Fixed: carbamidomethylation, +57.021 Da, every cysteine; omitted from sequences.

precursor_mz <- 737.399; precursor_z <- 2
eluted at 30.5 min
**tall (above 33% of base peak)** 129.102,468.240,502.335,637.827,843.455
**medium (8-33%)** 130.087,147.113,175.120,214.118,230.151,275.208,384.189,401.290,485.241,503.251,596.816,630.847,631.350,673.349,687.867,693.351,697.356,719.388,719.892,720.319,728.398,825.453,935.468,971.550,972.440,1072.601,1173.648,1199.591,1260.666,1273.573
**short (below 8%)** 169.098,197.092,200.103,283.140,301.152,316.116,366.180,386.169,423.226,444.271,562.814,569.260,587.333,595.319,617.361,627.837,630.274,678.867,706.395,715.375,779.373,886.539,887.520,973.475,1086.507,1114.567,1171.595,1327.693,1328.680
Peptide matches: {"VNSTTKPEDGGLKK": "99%"}
Modified residues: none; Bond coverage: 12 of 13
Peak assignments: 843.455 is y8 | 129.102 is y1-H2O | 502.335 is y5 | 728.398 is b7 | 687.867 is y13(2+) | 971.550 is y9 | 214.118 is b2 | 1072.601 is y10 | 631.350 is b6 | 1199.591 is b12 | 630.847 is y12(2+) | 275.208 is y2 | 147.113 is y1 | 1260.666 is y12 | 485.241 is b5-H2O | 1173.648 is y11 | 230.151 is int. TK | 384.189 is b4-H2O | 825.453 is y8-H2O | 130.087 is y1-NH3 | 503.251 is b5 | 617.361 is y6 | 587.333 is y11(2+) | 1327.693 is b13 | 569.260 is int. PEDGGL | 1171.595 is a12 | 197.092 is b2-NH3 | 301.152 is b3 | 283.140 is b3-H2O | 1086.507 is b11 | 678.867 is y13-H2O(2+)

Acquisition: The sample originates from Homo sapiens. Experimental condition: strain: HCC1937; material: cells; extract: HLA class I bound peptides (immunoprecipitation); method: Q Exactive. MS/MS fragmentation: HCD.